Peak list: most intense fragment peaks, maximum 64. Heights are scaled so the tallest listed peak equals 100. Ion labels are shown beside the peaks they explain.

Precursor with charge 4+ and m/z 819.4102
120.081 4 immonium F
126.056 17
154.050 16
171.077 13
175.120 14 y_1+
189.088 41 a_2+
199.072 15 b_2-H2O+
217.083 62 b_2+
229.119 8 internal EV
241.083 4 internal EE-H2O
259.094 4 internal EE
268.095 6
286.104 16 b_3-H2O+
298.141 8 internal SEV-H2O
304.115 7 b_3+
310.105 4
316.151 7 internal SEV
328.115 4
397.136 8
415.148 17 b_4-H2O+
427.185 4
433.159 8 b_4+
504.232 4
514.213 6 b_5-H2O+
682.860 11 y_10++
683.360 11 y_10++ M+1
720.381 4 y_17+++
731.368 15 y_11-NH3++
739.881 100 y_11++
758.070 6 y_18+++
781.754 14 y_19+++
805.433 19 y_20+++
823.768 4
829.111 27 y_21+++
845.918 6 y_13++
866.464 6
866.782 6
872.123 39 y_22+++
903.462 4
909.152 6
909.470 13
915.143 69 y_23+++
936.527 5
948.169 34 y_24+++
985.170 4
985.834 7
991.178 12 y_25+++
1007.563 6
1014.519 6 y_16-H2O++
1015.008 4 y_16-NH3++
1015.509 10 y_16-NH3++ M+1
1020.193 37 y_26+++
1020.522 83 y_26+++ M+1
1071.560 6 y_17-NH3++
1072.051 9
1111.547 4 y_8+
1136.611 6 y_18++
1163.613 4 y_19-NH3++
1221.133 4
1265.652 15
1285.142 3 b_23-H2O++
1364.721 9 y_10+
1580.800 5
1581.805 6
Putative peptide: SESEVEEAAAIIAQRPDNPREFFKQQER (secure)
Modifications: none | Elemental formula: C140H220N42O49 | Theoretical neutral mass: 3273.6014 Da | Mass error: +3.1 ppm | Explained intensity: 81% | Protein: Drebrin (DBN1, Q16643) | Neutral mass: 3273.612 Da

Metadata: Sample species: Homo sapiens. The sample was digested using trypsin. Frag. method: HCD.